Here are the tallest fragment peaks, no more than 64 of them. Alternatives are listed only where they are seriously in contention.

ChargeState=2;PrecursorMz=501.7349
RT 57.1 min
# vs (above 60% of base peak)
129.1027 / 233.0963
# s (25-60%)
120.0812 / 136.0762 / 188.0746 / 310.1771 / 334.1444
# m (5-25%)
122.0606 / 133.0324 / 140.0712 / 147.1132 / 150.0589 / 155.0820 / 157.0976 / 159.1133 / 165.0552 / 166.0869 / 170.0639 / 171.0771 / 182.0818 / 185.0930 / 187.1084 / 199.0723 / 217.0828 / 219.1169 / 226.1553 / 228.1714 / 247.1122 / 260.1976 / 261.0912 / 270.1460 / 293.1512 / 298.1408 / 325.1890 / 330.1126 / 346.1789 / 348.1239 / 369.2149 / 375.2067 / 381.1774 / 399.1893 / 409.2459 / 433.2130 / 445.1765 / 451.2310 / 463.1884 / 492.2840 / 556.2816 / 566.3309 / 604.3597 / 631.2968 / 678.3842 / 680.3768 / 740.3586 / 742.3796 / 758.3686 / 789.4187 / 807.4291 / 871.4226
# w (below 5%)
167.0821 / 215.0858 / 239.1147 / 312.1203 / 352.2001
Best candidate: MESVM(+15.99)VKY, confident
Chemical formula: C43H71N9O14S2 | Precursor error: -0.9 ppm | Share of listed intensity explained: 39% | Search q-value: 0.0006 | Taxon: Homo sapiens | Stretches of unproven order: none
Assigned peaks:
136.08 imm. Y
182.08 y1
233.10 a2
261.09 b2
293.15 y2-NH3
310.18 y2
330.11 b3-H2O
334.14 internal-SVM(+15.99)
346.18 internal-VM(+15.99)V
348.12 b3
375.21 internal-M(+15.99)VK
409.25 y3
433.21 internal-SVM(+15.99)V
463.19 internal-ESVM(+15.99)
492.28 y4-CH4SO
556.28 y4
678.38 y6-CH4SO
742.38 y6
807.43 y7-CH4SO
871.42 y7

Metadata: The sample derives from Homo sapiens. The sample: material: lung tumor tissue; clinical group: non-small cell lung carcinoma; extract: MHC class I immunoprecipitation (W6/32), eluted peptides. The workflow contained no protease digestion step. Recorded on orbitrap.